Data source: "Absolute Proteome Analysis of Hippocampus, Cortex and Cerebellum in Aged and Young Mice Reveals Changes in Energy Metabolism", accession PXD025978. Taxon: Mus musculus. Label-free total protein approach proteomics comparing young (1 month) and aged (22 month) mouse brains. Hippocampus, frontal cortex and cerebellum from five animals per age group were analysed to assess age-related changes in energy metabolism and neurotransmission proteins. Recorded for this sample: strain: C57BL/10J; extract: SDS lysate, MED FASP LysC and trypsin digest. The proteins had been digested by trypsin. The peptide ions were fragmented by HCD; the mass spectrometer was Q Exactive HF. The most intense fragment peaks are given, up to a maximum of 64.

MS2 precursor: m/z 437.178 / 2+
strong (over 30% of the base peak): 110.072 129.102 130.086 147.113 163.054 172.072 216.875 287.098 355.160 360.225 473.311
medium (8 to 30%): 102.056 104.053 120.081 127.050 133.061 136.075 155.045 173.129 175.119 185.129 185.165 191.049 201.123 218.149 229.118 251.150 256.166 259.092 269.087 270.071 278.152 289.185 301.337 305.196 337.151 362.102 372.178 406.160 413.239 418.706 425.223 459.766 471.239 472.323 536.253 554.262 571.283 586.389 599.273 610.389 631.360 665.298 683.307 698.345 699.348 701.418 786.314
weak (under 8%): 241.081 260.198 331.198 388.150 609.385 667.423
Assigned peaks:
147.113  y1
278.152  y2
425.223  y3
554.262  y4
683.307  y5
786.314  y6
191.049  b2
129.102  y1-H2O
130.086  y1-NH3
536.253  y4-H2O
665.298  y5-H2O
163.054  a2
362.102  internal CEE
388.150  internal EEF-H2O
406.160  internal EEF
102.056  E immonium
104.053  M immonium
120.081  F immonium
Assignment: SCEEFMK, 99%
Modified residues: none; Theoretical neutral mass: 872.3408 Da; Share of listed intensity explained: 38%; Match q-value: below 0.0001; Protein: Calbindin (Calb1, P12658); Protein's organism: Mus musculus; Observed mass: 872.341 Da; Residues the ladder does not order: none
Probable co-eluting peptide: GNDIIAAAK/2 at m/z 436.75, with b2 172.072, y2 218.149, b3 287.098, y3 289.185, y4 360.225, y5 473.311, y6 586.389, y7 701.418